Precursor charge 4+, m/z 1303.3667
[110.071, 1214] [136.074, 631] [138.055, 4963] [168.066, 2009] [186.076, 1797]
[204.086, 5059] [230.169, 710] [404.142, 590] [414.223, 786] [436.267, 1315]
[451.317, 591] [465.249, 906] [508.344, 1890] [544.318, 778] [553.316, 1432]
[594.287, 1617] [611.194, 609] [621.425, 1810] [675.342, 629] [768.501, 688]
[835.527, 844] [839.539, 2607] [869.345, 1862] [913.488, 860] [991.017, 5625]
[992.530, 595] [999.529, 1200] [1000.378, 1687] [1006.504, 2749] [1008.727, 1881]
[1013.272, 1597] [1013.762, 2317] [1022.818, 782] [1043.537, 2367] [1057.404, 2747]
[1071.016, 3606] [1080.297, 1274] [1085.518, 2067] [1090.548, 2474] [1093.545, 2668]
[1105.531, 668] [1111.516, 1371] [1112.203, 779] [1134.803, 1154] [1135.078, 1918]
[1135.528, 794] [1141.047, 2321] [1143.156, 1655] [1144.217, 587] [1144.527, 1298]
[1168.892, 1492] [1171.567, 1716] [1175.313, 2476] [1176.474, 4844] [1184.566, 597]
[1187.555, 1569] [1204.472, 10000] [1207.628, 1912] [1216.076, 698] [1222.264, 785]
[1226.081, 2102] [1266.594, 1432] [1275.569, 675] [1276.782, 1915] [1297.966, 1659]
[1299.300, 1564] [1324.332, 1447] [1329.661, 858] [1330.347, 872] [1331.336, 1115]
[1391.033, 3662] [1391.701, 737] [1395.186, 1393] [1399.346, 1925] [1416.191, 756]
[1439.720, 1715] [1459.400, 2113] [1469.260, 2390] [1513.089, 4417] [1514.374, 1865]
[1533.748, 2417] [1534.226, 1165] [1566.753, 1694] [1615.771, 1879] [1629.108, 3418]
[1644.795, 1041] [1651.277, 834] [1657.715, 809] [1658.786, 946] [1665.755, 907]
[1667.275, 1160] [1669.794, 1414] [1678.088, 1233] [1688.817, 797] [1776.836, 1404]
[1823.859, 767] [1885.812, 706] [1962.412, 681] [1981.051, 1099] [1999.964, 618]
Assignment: [TMTpro]-VVRPDSELGERPPEDN[Glycan:HexNAc3Hex3Fuc1]QSFQYDHEAFLGK[TMTpro] at M+1 90%
Formula: C211[13C]14H348N46[15N]4O90; Calculated mass: 5208.4542 Da; Intensity explained: 28%; Backbone bonds with an ion: 9 of 28; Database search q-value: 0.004; Protein: Reticulocalbin-1 (RCN1, Q15293); Stretches of unproven order: V1-D5, S6-E7, L8-D15, N16-D22, H23-E24
Peak assignments: {"y1": 451.317, "y2": 508.344, "y3": 621.425, "y4": 768.501, "y5": 839.539, "y7++": 553.316, "b5++": 436.267, "b7++": 544.318, "b15": 1981.051, "b15++": 991.017, "b26-NH3++": 1665.755, "HexNAc fragment": 138.055, "HexNAc-2H2O": 168.066, "HexNAc-H2O": 186.076, "HexNAc": 204.086, "Y1++++": 1043.537, "Y3++++": 1134.803, "Y4++++": 1175.313, "Y1+++": 1391.033, "Y1+Fuc+++": 1439.720, "Y4+++": 1566.753, "imm(H)": 110.071, "imm(Y)": 136.074}

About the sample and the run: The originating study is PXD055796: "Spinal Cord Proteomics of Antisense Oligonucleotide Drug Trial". The material is from Homo sapiens. Sample conditions: run type: fraction series; material: spinal cord tissue; extract: high-pH reversed-phase peptide fraction; fraction: 62. Protease for the digest: trypsin. Instrument: Orbitrap Astral (fragmentation by HCD).